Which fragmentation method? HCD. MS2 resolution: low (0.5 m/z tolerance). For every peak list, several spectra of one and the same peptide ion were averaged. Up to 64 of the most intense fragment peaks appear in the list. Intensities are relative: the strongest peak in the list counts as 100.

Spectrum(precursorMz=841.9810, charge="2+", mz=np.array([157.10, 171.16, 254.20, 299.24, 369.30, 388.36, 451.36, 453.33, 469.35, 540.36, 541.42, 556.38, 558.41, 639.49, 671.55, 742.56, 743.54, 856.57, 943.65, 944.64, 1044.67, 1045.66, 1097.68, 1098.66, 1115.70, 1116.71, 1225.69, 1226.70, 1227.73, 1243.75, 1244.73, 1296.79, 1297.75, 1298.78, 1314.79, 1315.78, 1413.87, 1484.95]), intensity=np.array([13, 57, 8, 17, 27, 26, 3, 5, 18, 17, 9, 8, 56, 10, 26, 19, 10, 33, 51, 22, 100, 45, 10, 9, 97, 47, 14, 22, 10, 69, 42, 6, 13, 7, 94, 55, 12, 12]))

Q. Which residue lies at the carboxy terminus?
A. The residue is arginine (R).

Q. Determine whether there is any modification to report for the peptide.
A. No, there is none to report.

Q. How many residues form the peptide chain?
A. 17 residues in total.

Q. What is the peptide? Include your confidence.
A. VVAVAQATSNALGLVNR (0.99)

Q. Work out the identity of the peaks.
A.
y3	388.36
y5	558.41
y6	671.55
y7	742.56
y8	856.57
y9	943.65
y10	1044.67
y11	1115.70
y12	1243.75
y13	1314.79
y14	1413.87
y15	1484.95
b4	369.30
b7	639.49
y1-H2O	157.10
y12-H2O	1225.69
y12-NH3	1226.70
y13-H2O	1296.79
y13-NH3	1297.75
a2	171.16
y5-H2O or a6	540.36
y11-H2O or a12	1097.68
y7 13C	743.54
y9 13C	944.64
y10 13C	1045.66
y11 13C	1116.71
y12-NH3 13C	1227.73
y12 13C	1244.73
y13-NH3 13C	1298.78
y13 13C	1315.78

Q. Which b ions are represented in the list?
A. b4 and b7.